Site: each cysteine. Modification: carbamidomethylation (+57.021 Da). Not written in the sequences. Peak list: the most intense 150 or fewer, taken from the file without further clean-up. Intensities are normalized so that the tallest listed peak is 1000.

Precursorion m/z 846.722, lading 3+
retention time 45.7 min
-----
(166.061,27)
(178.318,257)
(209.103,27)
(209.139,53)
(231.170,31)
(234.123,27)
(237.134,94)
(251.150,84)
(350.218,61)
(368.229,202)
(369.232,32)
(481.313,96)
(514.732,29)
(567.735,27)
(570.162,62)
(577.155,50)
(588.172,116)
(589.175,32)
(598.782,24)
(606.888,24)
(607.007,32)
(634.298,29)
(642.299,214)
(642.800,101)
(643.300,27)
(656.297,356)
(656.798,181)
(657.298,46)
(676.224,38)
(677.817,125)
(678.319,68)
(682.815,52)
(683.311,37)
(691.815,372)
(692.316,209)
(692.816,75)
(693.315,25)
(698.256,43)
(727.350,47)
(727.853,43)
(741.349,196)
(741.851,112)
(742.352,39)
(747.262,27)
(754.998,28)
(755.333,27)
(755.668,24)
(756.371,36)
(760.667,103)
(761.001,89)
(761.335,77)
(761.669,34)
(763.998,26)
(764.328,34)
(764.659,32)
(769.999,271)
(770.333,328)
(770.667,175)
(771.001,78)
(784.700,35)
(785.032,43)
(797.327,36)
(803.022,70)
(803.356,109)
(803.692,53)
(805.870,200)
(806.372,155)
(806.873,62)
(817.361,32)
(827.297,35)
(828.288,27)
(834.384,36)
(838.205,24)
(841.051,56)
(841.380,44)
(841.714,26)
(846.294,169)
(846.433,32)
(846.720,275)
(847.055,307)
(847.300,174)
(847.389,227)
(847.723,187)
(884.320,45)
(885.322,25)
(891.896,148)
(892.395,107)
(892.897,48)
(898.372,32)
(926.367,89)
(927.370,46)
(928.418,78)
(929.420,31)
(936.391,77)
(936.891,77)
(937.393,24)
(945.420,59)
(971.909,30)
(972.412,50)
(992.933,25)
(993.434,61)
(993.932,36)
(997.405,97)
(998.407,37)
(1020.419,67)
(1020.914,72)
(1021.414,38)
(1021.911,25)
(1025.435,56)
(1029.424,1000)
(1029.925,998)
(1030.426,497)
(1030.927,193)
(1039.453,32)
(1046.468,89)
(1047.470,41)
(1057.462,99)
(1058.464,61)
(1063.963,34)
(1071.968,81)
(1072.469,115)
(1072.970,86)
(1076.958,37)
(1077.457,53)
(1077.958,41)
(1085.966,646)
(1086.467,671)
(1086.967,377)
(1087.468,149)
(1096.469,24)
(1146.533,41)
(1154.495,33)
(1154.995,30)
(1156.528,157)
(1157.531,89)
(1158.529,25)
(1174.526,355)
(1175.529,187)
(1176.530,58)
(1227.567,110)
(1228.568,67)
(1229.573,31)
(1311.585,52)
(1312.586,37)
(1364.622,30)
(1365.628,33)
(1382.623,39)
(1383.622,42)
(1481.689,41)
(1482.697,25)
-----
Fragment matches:
231.170,y2
368.229,y3
481.313,y4
756.371,y6
928.418,y8
1057.462,y9
1156.528,y10
1227.567,y11
1364.622,y12
682.815,y12^2+
784.700,y20^3+
817.361,b7
945.420,b8
1046.468,b9
1174.526,b10
1311.585,b11
656.297,b11^2+
1382.623,b12
691.815,b12^2+
1481.689,b13
741.349,b13^2+
805.870,b14^2+
834.384,b15^2+
891.896,b16^2+
971.909,b17^2+
1029.424,b18^2+
1085.966,b19^2+
1154.495,b20^2+
350.218,y3-H2O
1039.453,y9-H2O
514.732,b9-H2O^2+
1020.419,b18-H2O^2+
1076.958,b19-H2O^2+
1146.533,a10
841.051,parent-NH3^3+
846.720,parent^3+
209.103,int. HA
209.139,int. HV-CO
237.134,int. HV
251.150,int. IH
369.232,y3 13C
656.798,b11^2+ 13C
657.298,b11^2+ 13C2
683.311,y12^2+ 13C
692.316,b12^2+ 13C
692.816,b12^2+ 13C2
693.315,b12^2+ 13C3
741.851,b13^2+ 13C
742.352,b13^2+ 13C2
785.032,y20^3+ 13C
806.372,b14^2+ 13C
806.873,b14^2+ 13C2
841.380,parent-NH3^3+ 13C
841.714,parent-NH3^3+ 13C2
847.055,parent^3+ 13C
847.389,parent^3+ 13C2
847.723,parent^3+ 13C3
892.395,b16^2+ 13C
892.897,b16^2+ 13C2
929.420,y8 13C
972.412,b17^2+ 13C
1020.914,b18-H2O^2+ 13C
1021.414,b18-H2O^2+ 13C2
1021.911,b18-H2O^2+ 13C3
1029.925,b18^2+ 13C
1030.426,b18^2+ 13C2
1030.927,b18^2+ 13C3
1047.470,b9 13C
1058.464,y9 13C
1077.457,b19-H2O^2+ 13C
1077.958,b19-H2O^2+ 13C2
1086.467,b19^2+ 13C
1086.967,b19^2+ 13C2
1087.468,b19^2+ 13C3
1154.995,b20^2+ 13C
1157.531,y10 13C
1158.529,y10 13C2
1175.529,b10 13C
1176.530,b10 13C2
1228.568,y11 13C
1229.573,y11 13C2
1312.586,b11 13C
1365.628,y12 13C
1383.622,b12 13C
1482.697,b13 13C
Top candidate: AN(deam)CSVRQQTQHAVEGDCDIHVL, probability 0.70; ANCSVRQ(deam)QTQHAVEGDCDIHVL, probability 0.25
The fragments leave the site open.
Protein's organism: Bos taurus; Neutral mass: 2537.144 Da

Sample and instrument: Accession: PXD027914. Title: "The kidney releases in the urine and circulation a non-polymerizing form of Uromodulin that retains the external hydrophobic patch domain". Source organism: Homo sapiens. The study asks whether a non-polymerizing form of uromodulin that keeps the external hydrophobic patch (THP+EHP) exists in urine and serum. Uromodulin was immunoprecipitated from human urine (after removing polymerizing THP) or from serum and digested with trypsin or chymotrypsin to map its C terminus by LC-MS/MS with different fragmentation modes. The sample: method: Orbitrap Fusion Lumos, chymotrypsin digest, EThcD. Digest: chymotrypsin. Fragmented using HCD.